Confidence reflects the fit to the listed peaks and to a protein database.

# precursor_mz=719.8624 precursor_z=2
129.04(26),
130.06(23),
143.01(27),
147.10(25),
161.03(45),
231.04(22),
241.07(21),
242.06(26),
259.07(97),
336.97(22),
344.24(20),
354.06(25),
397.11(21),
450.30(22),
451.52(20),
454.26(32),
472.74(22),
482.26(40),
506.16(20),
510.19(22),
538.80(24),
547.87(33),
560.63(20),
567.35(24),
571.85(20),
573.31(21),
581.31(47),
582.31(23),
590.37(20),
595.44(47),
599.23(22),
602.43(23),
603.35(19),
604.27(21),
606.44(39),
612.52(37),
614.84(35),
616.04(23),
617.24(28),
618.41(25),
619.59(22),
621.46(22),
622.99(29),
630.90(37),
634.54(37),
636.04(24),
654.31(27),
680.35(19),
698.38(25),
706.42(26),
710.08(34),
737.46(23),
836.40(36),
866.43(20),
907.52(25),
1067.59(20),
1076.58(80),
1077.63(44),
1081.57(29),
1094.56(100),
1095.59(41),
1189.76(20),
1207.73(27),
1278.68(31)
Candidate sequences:
#1 EEIQVVHSGDIAAA | 99%
Modifications: none
Molecular formula: C61H99N17O23
Precursor error: +0.2 ppm
Explained intensity: 43%
Backbone bonds with an ion: 8 of 13
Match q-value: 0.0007
Organism: Ruminiclostridium cellulolyticum
Precursor neutral mass: 1437.710 Da
Order taken from the database: Q4-V5, S8-D10
Fragment matches: y2 +AA 161.03 | y7 604.27 | y11 1067.59 | b2 +EE 259.07 | b5 +IQV 599.23 | b6 +V 698.38 | b10 1094.56 | b10²⁺ 547.87 | b11 +I 1207.73 | b12 +A 1278.68 | y2-H2O 143.01 | b2-H2O 241.07 | b3-H2O 354.06 | b4-H2O 482.26 | b5-H2O 581.31 | b6-H2O 680.35 | b10-H2O 1076.58 | b11-H2O 1189.76 | a2 231.04 | a3 344.24 | b10-H2O M+1 1077.63 | b10 M+1 1095.59

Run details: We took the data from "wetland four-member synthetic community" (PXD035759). Recorded for this sample: organism: Ruminiclostridium cellulolyticum + Desulfovibrio vulgaris + Methanospirillum hungatei + Methanosaeta concilii; strain: H10 + Hildenborough + JF-1 + GP6; material: cells (quad-culture cell pellet); medium: modified VM medium with 10 g/L cellulose. Protein digestion was performed with trypsin. Instrument = LTQ Orbitrap Elite; fragmentation = HCD. Fragment masses are of low resolution, good to about 0.5 m/z.